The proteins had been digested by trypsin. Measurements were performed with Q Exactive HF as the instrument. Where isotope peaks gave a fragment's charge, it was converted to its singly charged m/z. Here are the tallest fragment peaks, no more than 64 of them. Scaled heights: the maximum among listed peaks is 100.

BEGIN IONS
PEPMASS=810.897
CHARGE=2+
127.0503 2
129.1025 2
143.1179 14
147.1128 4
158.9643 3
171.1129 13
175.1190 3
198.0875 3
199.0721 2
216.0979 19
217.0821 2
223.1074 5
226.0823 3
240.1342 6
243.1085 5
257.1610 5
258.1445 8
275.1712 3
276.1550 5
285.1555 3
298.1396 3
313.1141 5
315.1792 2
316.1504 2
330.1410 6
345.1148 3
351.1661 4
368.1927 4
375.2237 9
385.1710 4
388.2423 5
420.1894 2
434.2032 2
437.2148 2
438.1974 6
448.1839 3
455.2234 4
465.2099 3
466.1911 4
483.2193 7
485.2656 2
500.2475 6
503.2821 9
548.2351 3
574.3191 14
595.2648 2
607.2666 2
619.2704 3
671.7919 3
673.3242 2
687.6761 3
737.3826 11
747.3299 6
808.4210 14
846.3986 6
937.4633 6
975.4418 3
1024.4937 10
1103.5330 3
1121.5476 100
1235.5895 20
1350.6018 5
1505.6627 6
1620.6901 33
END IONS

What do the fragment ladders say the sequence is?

The precursor is at m/z 810.897, its charge is 2+, and its neutral mass is 1619.779 Da.

From the C-terminus, the y series, with water plus one proton (19.018) as its origin:
y1 147.1128: +128.0950 = K
y2 276.1550: +129.0422 = E
y3 375.2237: +99.0687 = V
y4 503.2821: +128.0584 = Q
y5 574.3191: +71.0370 = A
y6 737.3826: +163.0635 = Y
y7 808.4210: +71.0384 = A
y8 937.4633: +129.0423 = E
y9 1024.4937: +87.0304 = S
y10 1121.5476: +97.0539 = P
y11 1235.5895: +114.0419 = N
Remainder from the last y ion to MH+: 385.20 = a gap of unknown composition

b series (read from the N-terminus; start 1.007, a proton):
b2 171.1129: +170.1056 = possibly A + V, or G + L/I (order not shown)
b3 258.1445: +87.0316 = S
b5 500.2475: +242.1030 = possibly N + Q (order not shown)

Joining the ladders at b 258.1445 and y 1235.5895: 128.06 = Q

Putting the steps together: [gap 170.1056]SQNPSEAYAQVEK. This is not a full sequence.

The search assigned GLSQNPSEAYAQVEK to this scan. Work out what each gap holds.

GL weighs 170.106, for the gap of 170.1056.
Its calculated mass is 1619.779 Da, and the precursor gives 1619.779.

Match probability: 0.99
Annotation: 147.1128 (y1 +K); 276.1550 (y2 +E); 375.2237 (y3 +V); 503.2821 (y4 +Q); 574.3191 (y5 +A); 737.3826 (y6 +Y); 808.4210 (y7 +A); 937.4633 (y8 +E); 1024.4937 (y9 +S); 1121.5476 (y10 +P); 1235.5895 (y11 +N); 171.1129 (b2 +GL); 258.1445 (b3 +S); 500.2475 (b5 +QN); 129.1025 (y1-H2O); 1103.5330 (y10-H2O); 673.3242 (y12-H2O++); 240.1342 (b3-H2O); 368.1927 (b4-H2O); 483.2193 (b5-NH3); 143.1179 (a2); 198.0875 (internal-SQ-H2O); 199.0721 (internal-SE-H2O); 216.0979 (internal-SQ); 217.0821 (internal-SE); 243.1085 (internal-QN); 330.1410 (internal-SQN); 385.1710 (internal-PSEA); 434.2032 (internal-AYAQ); 548.2351 (internal-PSEAY); 619.2704 (internal-PSEAYA)